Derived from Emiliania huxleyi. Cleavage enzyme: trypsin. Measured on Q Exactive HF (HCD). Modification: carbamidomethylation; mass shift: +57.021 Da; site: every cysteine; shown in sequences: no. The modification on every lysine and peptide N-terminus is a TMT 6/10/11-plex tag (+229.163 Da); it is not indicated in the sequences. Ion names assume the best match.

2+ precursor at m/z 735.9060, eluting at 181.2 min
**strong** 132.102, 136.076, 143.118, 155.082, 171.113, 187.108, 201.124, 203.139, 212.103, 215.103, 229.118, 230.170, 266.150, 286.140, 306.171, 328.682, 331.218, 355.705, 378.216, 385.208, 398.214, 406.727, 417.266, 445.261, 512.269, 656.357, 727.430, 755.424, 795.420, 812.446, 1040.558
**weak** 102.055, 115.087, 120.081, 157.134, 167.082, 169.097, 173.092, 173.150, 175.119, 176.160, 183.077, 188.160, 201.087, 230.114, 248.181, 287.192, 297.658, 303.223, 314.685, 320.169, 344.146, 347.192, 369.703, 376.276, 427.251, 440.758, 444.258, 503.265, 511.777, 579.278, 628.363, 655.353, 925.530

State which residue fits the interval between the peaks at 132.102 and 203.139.
A gap of 71.037 fits alanine (A), residue mass 71.037.

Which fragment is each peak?
y1 132.102
y2 203.139
b1 331.218
b2 445.261
b4 656.357
b5 755.424
b6 812.446
b7 925.530
b8 1040.558
b2-H2O 427.251
b6-NH3 795.420
a1 303.223
a2 417.266
a4 628.363
a5 727.430
int. GLD 286.140
int. DVE 344.146
int. VGLD 385.208
immonium E 102.055
cleaved tag 230.170

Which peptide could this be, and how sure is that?
TNPNVGLDVEAL
Confidence: 0.99